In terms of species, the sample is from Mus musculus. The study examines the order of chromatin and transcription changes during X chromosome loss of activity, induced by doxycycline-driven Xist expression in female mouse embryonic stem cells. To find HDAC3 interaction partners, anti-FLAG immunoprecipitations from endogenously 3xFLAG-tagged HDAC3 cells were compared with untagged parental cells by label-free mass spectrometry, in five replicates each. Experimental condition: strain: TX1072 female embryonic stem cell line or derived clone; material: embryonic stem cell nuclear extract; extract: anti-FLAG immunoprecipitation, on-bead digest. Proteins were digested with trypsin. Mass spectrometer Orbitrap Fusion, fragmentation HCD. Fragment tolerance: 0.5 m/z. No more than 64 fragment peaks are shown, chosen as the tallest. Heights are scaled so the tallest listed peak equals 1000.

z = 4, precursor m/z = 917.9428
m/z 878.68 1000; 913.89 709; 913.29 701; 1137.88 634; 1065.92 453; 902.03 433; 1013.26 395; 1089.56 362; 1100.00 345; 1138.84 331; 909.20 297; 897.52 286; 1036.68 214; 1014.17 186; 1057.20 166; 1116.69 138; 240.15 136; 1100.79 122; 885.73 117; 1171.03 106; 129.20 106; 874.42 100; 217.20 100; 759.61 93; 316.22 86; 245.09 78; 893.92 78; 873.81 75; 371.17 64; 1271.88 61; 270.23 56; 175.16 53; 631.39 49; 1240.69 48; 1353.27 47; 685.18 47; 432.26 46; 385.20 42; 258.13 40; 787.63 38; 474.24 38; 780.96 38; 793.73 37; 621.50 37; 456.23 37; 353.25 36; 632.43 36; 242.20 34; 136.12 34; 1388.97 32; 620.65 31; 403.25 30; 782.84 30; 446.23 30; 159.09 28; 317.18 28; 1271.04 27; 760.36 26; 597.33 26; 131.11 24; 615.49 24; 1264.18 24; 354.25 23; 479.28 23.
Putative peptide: SAPFASASSSAYYGGYSRPYGGDKPWPSLLDKER at M+1 (toss-up, 40%)
Annotation: 131.11 (a2); 136.12 (imm Y); 175.16 (y1); 385.20 (b4-H2O); 403.25 (b4); 432.26 (y3); 446.23 (a5); 456.23 (b5-H2O); 474.24 (b5); 479.28 (y8++); 902.03 (y23+++); 913.29 (precursor-H2O++++); 1013.26 (y27+++); 1065.92 (y29+++); 1089.56 (y30+++); 1171.03 (y32+++); 1240.69 (y10); 1271.04 (y22++)